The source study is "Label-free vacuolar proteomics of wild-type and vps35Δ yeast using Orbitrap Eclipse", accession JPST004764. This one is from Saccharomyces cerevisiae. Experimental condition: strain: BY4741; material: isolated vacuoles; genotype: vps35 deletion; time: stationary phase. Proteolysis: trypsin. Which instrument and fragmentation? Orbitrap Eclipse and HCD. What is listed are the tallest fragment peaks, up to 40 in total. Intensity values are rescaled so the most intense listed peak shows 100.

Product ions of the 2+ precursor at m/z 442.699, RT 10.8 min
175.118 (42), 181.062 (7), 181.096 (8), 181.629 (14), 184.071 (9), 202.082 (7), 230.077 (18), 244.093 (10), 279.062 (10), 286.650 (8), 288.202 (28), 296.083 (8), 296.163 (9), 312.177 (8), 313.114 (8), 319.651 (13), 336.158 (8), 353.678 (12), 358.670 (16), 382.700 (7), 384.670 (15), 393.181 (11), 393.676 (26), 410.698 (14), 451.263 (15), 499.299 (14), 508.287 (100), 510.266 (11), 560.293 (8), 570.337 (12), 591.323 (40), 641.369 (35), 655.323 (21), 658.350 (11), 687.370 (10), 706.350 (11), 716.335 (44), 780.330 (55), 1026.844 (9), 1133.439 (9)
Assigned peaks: 175.118 y1; 288.202 y2; 451.263 y3; 508.287 y4; 655.323 y5; 230.077 b2; 591.323 y5-CH4SO; 319.651 y5-NH3(2+); 706.350 y6-CH4SO; 313.114 b3-CH4SO; 202.082 a2; 410.698 p-CH4SO(2+)
Candidate: NDM[Oxidation]GYIR, 99%
Chemical formula: C36H57N11O13S
Intensity explained: 44%
Organism: Saccharomyces cerevisiae
Precursor neutral mass: 883.383 Da
Residues the ladder does not order: N1-D2